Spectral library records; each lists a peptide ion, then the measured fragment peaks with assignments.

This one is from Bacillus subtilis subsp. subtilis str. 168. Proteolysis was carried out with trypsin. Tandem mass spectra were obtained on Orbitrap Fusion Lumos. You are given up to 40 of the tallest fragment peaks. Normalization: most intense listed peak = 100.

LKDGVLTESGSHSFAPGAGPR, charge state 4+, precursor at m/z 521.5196
    167.055|8
    178.282|18
    221.084|9
    223.063|15
    223.081|6
    239.095|6
    242.186|6 = b2+
    277.656|71 = y6++
    281.051|47
    282.051|22
    283.048|51
    284.048|7
    299.062|95
    301.059|100
    329.193|10 = y3+
    346.973|10
    359.028|6
    360.029|6
    361.025|17
    415.036|15
    416.037|18
    417.034|66
    457.251|23 = y5+
    486.563|8 = y15+++
    503.107|7
    505.105|74
    513.303|12 = b5+
    517.017|24 = parent-H2O++++
    517.267|25 = parent-NH3++++
    554.304|31 = y6+
    570.780|11 = y12++
    614.296|40 = y13++
    626.387|12 = b6+
    656.331|7 = b13++
    669.812|8 = y14-H2O++
    678.817|32 = y14++
    729.341|29 = y15++
    765.382|51 = b15++
    842.419|8 = b17++
    859.440|7 = y9+
Assignment confidence: confident